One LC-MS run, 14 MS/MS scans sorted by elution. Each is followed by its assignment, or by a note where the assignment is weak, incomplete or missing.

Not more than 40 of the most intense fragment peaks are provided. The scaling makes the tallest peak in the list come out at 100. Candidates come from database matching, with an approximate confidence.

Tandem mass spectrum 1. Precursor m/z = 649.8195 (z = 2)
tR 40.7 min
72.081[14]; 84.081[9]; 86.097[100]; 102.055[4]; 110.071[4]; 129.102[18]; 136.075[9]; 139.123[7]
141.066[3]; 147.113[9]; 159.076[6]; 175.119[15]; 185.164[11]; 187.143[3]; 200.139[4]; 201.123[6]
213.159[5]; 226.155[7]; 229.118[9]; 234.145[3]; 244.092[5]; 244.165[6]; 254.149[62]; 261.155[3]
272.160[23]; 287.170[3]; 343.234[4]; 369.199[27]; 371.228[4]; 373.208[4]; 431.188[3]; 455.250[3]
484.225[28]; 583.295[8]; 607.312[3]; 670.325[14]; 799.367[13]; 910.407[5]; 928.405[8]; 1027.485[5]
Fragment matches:
mz,ion
72.08,V immonium
86.10,L/I immonium
102.06,E immonium
110.07,H immonium
141.07,b2-H2O
159.08,b2
175.12,y1
185.16,IV-CO internal
201.12,VE-CO internal
213.16,IV internal
229.12,VE internal
244.17,a3
254.15,b3-H2O
272.16,b3
343.23,a4
369.20,y3
371.23,b4
484.23,y4
583.30,y5
670.33,y6
799.37,y7
910.41,y8-H2O
928.41,y8
1027.49,y9
Plausible peptides: {"GTIVEESVN[Deamidated]GHR": "99%"}
Protein match: Retrotransposon-like protein 1 (RTL1, A6NKG5); Residues: 670-681; Organism: Homo sapiens; Order taken from the database: G1-T2, G10-H11

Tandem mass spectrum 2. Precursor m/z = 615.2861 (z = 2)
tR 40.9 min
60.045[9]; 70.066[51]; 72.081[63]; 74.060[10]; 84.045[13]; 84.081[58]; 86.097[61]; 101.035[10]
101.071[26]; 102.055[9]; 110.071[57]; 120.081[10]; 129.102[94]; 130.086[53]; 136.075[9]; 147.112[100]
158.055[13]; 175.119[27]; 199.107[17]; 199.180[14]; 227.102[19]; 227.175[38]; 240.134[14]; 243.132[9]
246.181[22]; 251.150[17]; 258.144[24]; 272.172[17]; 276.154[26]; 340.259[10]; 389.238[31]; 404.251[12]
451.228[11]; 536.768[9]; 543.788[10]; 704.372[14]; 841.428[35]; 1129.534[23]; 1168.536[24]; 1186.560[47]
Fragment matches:
mz,ion
60.05,S immonium
72.08,V immonium
74.06,T immonium
84.08,K-NH3 immonium
101.04,b1
110.07,H immonium
129.10,y1-H2O
130.09,y1-NH3
147.11,y1
158.06,b2
240.13,GTV-H2O internal
246.18,y2
258.14,GTV internal
404.25,y4
704.37,y6
841.43,y7
1129.53,y11
Plausible peptides: {"[Carbamyl]-GGSGSHNWGTVK": "85%"}
Protein match: SERPINE1 mRNA-binding protein 1 (SERBP1, Q8NC51); Residues: 217-228; Organism: Homo sapiens; Order taken from the database: S3-S5, N7-W8, G9-T10

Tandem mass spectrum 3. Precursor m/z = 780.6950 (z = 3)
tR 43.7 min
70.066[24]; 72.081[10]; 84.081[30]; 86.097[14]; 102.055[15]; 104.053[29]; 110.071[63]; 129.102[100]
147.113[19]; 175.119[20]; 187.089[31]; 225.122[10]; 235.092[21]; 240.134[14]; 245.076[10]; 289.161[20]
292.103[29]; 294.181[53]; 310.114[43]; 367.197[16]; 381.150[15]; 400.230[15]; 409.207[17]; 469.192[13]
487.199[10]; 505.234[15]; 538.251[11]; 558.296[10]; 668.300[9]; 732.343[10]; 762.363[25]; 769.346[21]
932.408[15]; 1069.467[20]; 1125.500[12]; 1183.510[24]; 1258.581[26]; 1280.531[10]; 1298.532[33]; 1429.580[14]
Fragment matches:
mz,ion
70.07,P immonium
72.08,V immonium
84.08,K-NH3 immonium
86.10,L/I immonium
102.06,E immonium
110.07,H immonium
175.12,y1
240.13,APA internal
292.10,b3-H2O
310.11,b3
381.15,b4
400.23,y4
558.30,y6
732.34,y7
1258.58,y13
Plausible peptides: {"GDHASLENEKPGTGDVC[Propionamide]SAPAGR via the M+1 peak": "90%"}
Protein match: Raftlin (RFTN1, Q14699); Residues: 195-217; Organism: Homo sapiens; Order taken from the database: G1-H3, S5-K10, P11-V16, S18-A19, P20-G22

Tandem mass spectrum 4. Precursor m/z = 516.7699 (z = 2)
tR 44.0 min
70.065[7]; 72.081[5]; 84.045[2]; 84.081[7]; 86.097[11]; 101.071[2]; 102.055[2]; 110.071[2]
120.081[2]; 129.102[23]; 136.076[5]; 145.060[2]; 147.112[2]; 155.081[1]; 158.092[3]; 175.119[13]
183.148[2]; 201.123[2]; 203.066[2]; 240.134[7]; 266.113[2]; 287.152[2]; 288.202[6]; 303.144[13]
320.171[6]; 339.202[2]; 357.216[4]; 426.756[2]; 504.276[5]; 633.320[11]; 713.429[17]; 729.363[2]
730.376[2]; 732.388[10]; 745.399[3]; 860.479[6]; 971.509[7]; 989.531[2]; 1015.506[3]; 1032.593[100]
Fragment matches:
mz,ion
72.08,V immonium
84.05,E-H2O immonium
84.08,K-NH3 immonium
86.10,L/I immonium
102.06,E immonium
145.06,a1
158.09,y1-NH3
175.12,y1
288.20,y2
339.20,KVE-H2O internal
357.22,KVE internal
504.28,y4
633.32,y5
732.39,y6
860.48,y7
Plausible peptides: {"[Carbamyl]-EKVESELR": "85%"}
Protein match: 14-3-3 protein theta (YWHAQ, P27348); Residues: 84-91; Organism: Homo sapiens; Order taken from the database: S5-E6

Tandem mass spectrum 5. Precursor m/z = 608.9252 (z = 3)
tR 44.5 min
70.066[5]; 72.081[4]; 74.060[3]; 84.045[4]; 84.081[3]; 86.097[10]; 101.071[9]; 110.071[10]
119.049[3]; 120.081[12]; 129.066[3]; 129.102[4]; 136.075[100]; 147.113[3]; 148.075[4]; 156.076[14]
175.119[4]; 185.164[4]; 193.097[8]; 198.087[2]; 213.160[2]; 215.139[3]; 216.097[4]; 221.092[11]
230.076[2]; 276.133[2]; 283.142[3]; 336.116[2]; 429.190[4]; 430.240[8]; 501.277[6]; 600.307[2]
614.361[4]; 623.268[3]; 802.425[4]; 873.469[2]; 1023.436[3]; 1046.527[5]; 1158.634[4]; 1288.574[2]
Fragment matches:
mz,ion
72.08,V immonium
74.06,T immonium
84.05,Q-NH3 immonium
101.07,Q immonium
110.07,H immonium
120.08,F immonium
136.08,Y immonium
156.08,y1
193.10,a2
198.09,QS-H2O internal
216.10,QS internal
221.09,b2
230.08,GDG internal
276.13,FQ internal
336.12,b3
429.19,y3
623.27,y5
1023.44,y9-NH3
1288.57,y11
Plausible peptides: {"YGDGGSTFQSTTGHC[Propionamide]VH": "80%"}

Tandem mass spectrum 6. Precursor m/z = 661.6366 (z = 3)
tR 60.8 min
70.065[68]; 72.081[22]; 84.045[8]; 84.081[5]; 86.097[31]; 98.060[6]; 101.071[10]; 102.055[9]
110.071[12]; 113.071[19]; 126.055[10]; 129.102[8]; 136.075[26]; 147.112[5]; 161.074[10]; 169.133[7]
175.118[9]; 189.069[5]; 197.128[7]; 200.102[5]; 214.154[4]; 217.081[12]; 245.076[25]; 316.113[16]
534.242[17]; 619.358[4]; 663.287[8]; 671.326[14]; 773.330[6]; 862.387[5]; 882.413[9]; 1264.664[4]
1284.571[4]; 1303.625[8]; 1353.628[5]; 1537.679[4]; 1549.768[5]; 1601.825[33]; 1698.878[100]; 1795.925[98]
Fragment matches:
mz,ion
72.08,V immonium
84.05,E-H2O immonium
86.10,L/I immonium
101.07,Q immonium
102.06,E immonium
110.07,H immonium
175.12,y1
217.08,a2
245.08,b2
316.11,b3
534.24,y4
663.29,y5
773.33,y6-H2O
862.39,y7
1284.57,y11
1537.68,y14-NH3
Plausible peptides: {"N[Deamidated]EAIQAAHDAVAQEGQC[Propionamide]R": "90%"}
Protein match: Ubiquitin carboxyl-terminal hydrolase isozyme L1 (UCHL1, P09936); Residues: 136-153; Organism: Homo sapiens; Order taken from the database: N1-E2, I4-A7, H8-V11, A12-Q13, G15-C17

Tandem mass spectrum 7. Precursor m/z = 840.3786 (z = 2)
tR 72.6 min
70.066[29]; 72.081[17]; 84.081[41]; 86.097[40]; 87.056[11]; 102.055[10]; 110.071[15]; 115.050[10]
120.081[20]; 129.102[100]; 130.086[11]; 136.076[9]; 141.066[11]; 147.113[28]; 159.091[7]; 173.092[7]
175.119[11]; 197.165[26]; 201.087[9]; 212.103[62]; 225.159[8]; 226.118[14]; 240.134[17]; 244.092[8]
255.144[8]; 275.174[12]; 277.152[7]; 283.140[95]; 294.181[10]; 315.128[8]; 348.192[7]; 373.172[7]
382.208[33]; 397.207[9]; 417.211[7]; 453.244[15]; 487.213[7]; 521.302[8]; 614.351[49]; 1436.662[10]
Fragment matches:
mz,ion
70.07,P immonium
84.08,K-NH3 immonium
87.06,a1
102.06,E immonium
115.05,b1
120.08,F immonium
129.10,y1-H2O
130.09,y1-NH3
147.11,y1
159.09,W immonium
244.09,b2
277.15,y2-NH3
294.18,y2
487.21,b4
1436.66,y12
Plausible peptides: {"[Carbamyl]-AEKDEPGAWEETFK": "35%"}

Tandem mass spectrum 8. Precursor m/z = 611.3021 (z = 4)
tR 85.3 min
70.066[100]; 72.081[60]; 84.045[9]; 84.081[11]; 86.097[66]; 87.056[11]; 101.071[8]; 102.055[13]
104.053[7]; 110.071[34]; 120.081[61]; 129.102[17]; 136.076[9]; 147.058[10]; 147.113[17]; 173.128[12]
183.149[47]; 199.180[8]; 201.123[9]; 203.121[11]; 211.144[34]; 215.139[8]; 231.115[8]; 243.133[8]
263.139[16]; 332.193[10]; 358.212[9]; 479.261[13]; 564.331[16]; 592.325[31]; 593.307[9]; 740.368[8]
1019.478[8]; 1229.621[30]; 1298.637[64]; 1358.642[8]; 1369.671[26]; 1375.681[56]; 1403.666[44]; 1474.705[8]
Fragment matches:
mz,ion
70.07,P immonium
72.08,V immonium
84.05,E-H2O immonium
84.08,K-NH3 immonium
86.10,L/I immonium
87.06,N immonium
101.07,Q immonium
102.06,E immonium
110.07,H immonium
120.08,F immonium
129.10,y1-H2O
147.11,y1
183.15,a2
211.14,b2
332.19,y3
358.21,b3
479.26,y4
564.33,a5
592.33,b5
593.31,y5
740.37,y6
1229.62,b10
1375.68,a11
1403.67,b11
1474.71,b12
Plausible peptides: {"PLFPHVLC[Propionamide]HNC[Propionamide]AVEFNFGQK": "99%"}
Protein match: Heterogeneous nuclear ribonucleoprotein U (HNRNPU, Q00839); Residues: 443-462; Organism: Homo sapiens; Order taken from the database: P1-L2, P4-H5, V6-N10, V13-E14, G18-Q19

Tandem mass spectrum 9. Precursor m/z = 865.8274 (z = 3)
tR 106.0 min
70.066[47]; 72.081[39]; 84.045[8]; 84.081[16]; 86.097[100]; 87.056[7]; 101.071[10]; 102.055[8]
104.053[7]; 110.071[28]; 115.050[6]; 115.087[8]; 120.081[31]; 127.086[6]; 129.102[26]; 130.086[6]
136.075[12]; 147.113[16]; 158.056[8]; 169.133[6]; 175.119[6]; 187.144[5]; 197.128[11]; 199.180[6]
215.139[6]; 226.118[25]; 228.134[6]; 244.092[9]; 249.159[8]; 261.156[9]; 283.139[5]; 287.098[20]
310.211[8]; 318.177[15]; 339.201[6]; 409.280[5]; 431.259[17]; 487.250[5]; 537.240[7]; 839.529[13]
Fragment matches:
mz,ion
70.07,P immonium
72.08,V immonium
84.05,E-H2O immonium
84.08,K-NH3 immonium
86.10,L/I immonium
87.06,N immonium
101.07,Q immonium
102.06,E immonium
110.07,H immonium
129.10,y1-H2O
130.09,y1-NH3
147.11,y1
158.06,b1
169.13,PV-CO internal
197.13,PV internal
226.12,PQ internal
228.13,NL internal
261.16,y2
287.10,b2
310.21,IPV internal
318.18,y3
339.20,PQL internal
409.28,PVLV internal
431.26,y4
537.24,b4
839.53,y8
Plausible peptides: {"[Carbamyl]-NELHNLLDKPQLQGIPVLVLGNK": "40%"}

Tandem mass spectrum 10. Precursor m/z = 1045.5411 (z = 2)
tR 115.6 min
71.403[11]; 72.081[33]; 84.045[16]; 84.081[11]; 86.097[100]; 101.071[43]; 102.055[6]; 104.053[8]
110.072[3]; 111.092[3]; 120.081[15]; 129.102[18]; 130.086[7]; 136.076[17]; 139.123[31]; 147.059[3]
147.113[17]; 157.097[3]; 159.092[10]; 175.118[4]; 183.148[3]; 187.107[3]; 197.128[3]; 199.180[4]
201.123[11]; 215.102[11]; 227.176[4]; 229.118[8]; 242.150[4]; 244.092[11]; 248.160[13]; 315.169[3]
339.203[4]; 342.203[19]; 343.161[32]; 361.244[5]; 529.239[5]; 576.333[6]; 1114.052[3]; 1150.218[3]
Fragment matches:
mz,ion
72.08,V immonium
84.05,E-H2O immonium
84.08,K-NH3 immonium
86.10,L/I immonium
101.07,Q immonium
102.06,E immonium
129.10,y1-H2O
130.09,y1-NH3
147.11,y1
159.09,W immonium
187.11,a2
201.12,LS internal
215.10,b2
229.12,VE internal
242.15,QL internal
244.09,N[Deamidated]Q internal
248.16,y2
315.17,a3
343.16,b3
361.24,y3
529.24,b4
576.33,y5
Plausible peptides: {"VN[Deamidated]QWTTNVVEQTLSQLTK": "90%"}
Protein match: Dynein light chain Tctex-type 1 (DYNLT1, P63172); Residues: 39-56; Organism: Homo sapiens; Order taken from the database: V1-N2, T5-L13, S14-Q15

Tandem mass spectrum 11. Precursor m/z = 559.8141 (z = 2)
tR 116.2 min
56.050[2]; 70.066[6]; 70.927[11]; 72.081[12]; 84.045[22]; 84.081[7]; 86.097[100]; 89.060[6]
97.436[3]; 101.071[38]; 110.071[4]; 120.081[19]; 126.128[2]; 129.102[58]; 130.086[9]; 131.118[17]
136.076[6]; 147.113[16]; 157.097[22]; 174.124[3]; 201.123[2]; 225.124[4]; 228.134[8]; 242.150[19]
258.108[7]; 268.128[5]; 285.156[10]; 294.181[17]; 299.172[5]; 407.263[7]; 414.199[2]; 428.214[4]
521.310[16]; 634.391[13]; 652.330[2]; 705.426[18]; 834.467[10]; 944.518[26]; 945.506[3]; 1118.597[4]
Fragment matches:
mz,ion
84.05,E-H2O immonium
84.08,K-NH3 immonium
86.10,L/I immonium
101.07,Q immonium
120.08,F immonium
129.10,a1
130.09,y1-NH3
147.11,y1
157.10,b1
228.13,LN internal
258.11,QE internal
268.13,b2-NH3
285.16,b2
294.18,y2
299.17,ALN internal
407.26,y3
414.20,b3
428.21,EALN internal
521.31,y4
634.39,y5
705.43,y6
834.47,y7
944.52,y8-H2O
945.51,y8-NH3
Plausible peptides: {"[Carbamyl]-LQEALNLFK": "90%"}
Protein match: Guanine nucleotide-binding protein G(s) subunit alpha isoforms short (GNAS, P63092); Residues: 266-274; Organism: Homo sapiens; Order taken from the database: none

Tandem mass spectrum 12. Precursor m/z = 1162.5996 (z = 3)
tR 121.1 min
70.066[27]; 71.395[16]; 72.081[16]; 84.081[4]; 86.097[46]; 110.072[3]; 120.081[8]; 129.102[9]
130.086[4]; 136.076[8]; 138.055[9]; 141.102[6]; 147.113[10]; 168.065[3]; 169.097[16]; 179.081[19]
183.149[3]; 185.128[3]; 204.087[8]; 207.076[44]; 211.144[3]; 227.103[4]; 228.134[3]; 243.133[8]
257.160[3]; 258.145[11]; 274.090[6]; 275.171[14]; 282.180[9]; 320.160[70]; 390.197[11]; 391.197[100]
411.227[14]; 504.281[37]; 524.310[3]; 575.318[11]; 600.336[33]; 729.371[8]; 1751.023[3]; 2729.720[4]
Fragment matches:
mz,ion
70.07,P immonium
72.08,V immonium
84.08,K-NH3 immonium
86.10,L/I immonium
129.10,y1-H2O
130.09,y1-NH3
136.08,Y immonium
141.10,PA-CO internal
147.11,y1
169.10,PA internal
179.08,a1
183.15,PI-CO internal
185.13,IA internal
207.08,b1
211.14,PI internal
227.10,PE internal
243.13,LE internal
257.16,y2-H2O
258.15,y2-NH3
275.17,y2
282.18,PAL internal
320.16,b2
390.20,y3
391.20,b3
504.28,b4
524.31,PALEL internal
575.32,b5
600.34,y5
729.37,y6
Plausible peptides: {"[Carbamyl]-YIAIASTTVETTDPEKEVEPALELLEPIDQK": "40%"}

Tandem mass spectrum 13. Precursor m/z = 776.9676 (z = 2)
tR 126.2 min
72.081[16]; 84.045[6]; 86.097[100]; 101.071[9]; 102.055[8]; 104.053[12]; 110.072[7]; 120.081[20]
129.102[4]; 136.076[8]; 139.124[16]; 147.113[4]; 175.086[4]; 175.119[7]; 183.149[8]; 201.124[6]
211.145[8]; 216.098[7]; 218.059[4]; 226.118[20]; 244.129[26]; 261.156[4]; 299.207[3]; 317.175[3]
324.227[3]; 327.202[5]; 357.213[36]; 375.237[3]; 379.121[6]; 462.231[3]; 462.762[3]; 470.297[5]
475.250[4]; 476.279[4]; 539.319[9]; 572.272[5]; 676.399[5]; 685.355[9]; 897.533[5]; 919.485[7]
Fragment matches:
mz,ion
72.08,V immonium
86.10,L/I immonium
129.10,y1-H2O
147.11,y1
183.15,PL-CO internal
201.12,LS internal
211.15,PL internal
226.12,b2-H2O
244.13,b2
261.16,y2
324.23,PLL internal
357.21,b3
470.30,b4
475.25,y4
539.32,b5-H2O
897.53,y8
Plausible peptides: {"[Carbamyl]-SILLSVPLLVVDNK": "90%"}
Protein match: Coatomer subunit alpha (COPA, P53621); Residues: 1031-1044; Organism: Homo sapiens; Order taken from the database: S1-I2, S5-V6, P7-V10, V11-D12

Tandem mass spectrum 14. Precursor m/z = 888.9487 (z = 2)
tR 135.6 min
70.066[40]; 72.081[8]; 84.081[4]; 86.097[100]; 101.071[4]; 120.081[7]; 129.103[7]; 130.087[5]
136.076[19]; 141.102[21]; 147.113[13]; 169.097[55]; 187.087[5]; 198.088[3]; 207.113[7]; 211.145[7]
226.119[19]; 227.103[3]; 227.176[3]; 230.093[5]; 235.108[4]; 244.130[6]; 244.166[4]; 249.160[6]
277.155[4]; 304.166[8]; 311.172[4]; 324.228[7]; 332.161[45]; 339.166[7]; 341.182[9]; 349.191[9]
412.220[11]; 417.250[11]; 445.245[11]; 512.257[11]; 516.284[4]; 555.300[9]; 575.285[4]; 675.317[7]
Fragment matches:
mz,ion
70.07,P immonium
84.08,K-NH3 immonium
86.10,L/I immonium
129.10,y1-H2O
130.09,y1-NH3
136.08,Y immonium
141.10,PA-CO internal
147.11,y1
169.10,PA internal
207.11,AY-CO internal
211.15,IP internal
226.12,b2-H2O
235.11,AY internal
244.13,b2
249.16,YL-CO internal
277.16,YL internal
332.16,y3-NH3
341.18,b3
349.19,y3
412.22,b4
445.25,IPAY internal
512.26,y4
516.28,PAYLA internal
575.29,b5
675.32,y5
Plausible peptides: {"[Carbamyl]-SIPAYLAETLYYAMK": "90%"}
Protein match: Annexin A5 (ANXA5, P08758); Residues: 246-260; Organism: Homo sapiens; Order taken from the database: S1-I2, L6-L10, A13-M14

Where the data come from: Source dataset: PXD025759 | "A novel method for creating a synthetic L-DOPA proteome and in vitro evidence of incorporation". The sample is from Homo sapiens. Proof-of-concept study creating L-DOPA-containing peptides by enzymatic tyrosinase conversion of a whole-proteome digest, to support detection of L-DOPA misincorporation into proteins. A pooled digest of untreated SH-SY5Y neuroblastoma cells was analysed unconverted and after tyrosinase conversion at three enzyme-to-peptide ratios. Sample details: strain: SH-SY5Y; material: cell lysate tryptic digest (pooled, untreated cells); treatment: none (unconverted control digest); dose: none. The protease used was trypsin. The instrument in this experiment was Q Exactive.